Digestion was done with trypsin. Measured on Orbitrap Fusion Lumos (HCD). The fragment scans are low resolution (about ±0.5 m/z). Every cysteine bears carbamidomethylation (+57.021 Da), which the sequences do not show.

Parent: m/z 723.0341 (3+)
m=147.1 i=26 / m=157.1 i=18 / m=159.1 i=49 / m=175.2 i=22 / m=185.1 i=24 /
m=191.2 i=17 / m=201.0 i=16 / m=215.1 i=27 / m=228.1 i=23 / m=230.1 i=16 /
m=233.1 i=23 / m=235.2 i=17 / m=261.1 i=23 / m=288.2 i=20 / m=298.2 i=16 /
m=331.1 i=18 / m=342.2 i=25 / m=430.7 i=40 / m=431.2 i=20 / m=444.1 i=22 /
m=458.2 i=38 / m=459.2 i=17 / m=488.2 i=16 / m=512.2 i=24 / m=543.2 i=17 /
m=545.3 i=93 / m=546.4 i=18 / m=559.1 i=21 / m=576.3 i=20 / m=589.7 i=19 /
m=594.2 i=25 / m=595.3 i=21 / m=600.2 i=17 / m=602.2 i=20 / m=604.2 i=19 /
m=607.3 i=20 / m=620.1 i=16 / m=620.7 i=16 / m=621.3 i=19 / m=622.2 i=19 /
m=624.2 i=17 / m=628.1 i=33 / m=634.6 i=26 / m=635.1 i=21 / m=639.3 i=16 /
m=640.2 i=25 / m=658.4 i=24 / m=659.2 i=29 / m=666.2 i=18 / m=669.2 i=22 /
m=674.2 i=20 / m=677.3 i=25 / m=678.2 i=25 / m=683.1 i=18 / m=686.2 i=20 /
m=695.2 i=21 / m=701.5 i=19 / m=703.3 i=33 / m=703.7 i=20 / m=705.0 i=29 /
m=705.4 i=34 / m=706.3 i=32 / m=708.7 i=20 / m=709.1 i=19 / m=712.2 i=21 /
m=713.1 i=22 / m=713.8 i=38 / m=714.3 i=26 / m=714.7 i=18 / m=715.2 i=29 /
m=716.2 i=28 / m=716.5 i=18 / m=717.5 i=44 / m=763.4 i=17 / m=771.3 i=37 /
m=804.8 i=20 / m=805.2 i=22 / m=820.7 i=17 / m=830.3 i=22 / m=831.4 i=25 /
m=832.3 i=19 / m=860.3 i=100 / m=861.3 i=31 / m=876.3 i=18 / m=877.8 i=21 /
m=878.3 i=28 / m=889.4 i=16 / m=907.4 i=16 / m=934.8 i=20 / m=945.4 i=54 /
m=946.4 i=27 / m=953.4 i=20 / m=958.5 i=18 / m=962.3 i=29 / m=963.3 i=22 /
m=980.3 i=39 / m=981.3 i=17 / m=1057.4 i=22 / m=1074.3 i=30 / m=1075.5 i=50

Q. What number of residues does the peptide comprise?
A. The peptide has 20 residues.

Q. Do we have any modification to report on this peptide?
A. No reportable modification.

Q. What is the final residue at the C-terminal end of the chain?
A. The residue is arginine (R).

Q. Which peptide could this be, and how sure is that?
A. EILDHLDGSIEDDGLSGLLR
Confidence: 99%

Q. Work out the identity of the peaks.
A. y2+ at 288.2 | y4+ at 458.2 | y5+ at 545.3 | y5+ isotope at 546.4 | y11++ at 594.2 | y6+ at 658.4 | y13++ at 666.2 | b12++ at 669.2 | b6-H2O+ at 703.3 | y8+ at 830.3 | y9+ at 945.4 | y9+ isotope at 946.4 | b9-H2O+ at 962.3 | b9-H2O+ isotope at 963.3 | b9+ at 980.3 | b9+ isotope at 981.3

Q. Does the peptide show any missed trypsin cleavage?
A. Count: 0.

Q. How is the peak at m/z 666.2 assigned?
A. The m/z 666.2 peak is y13++, meaning the last 13 residues (GSIEDDGLSGLLR), charge 2+.